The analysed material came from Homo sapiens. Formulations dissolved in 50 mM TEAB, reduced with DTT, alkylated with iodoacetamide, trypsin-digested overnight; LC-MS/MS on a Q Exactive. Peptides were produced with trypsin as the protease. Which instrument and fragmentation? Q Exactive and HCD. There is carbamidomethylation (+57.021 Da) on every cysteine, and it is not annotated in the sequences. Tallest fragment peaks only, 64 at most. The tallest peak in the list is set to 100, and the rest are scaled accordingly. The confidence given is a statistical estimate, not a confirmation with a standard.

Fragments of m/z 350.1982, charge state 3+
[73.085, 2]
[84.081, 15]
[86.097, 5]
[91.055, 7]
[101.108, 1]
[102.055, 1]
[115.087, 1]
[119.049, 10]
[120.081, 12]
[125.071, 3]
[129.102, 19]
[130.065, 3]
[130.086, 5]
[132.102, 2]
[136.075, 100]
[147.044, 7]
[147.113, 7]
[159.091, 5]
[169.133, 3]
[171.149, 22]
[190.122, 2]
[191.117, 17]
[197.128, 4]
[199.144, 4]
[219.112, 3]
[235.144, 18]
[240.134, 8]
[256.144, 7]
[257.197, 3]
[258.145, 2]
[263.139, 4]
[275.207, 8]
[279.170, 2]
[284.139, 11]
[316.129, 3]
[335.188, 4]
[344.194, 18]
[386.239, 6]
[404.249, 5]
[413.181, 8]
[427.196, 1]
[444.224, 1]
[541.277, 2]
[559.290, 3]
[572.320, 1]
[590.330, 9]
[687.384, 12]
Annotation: immonium K-17 84.08, immonium K 101.11, immonium E 102.06, y1-18 129.10, y1-17 130.09, immonium Y 136.08, y1 147.11, immonium W 159.09, internal-VP-28 169.13, internal-VV-28 171.15, internal-VP 197.13, internal-VV 199.14, a2 235.14, internal-EK-18 240.13, internal-PW-28 256.14, y2-18 257.20, internal-EK 258.15, b2 263.14, y2 275.21, internal-PW 284.14, internal-WE 316.13, y5-18^2 335.19, y5^2 344.19, y3-18 386.24, y3 404.25, internal-PWE 413.18, internal-WEK 444.22, internal-PWEK 541.28, y4-18 572.32, y4 590.33, y5 687.38
Suggested sequence: YVVPWEKK
Confidence: firm, 99%
Modifications: none
Elemental formula: C52H77N11O12
Precursor error: -2.4 ppm
Share of listed intensity explained: 80%
Protein: Kininogen-1 (KNG1, P01042)
Peptide ends: one end was not made by the enzyme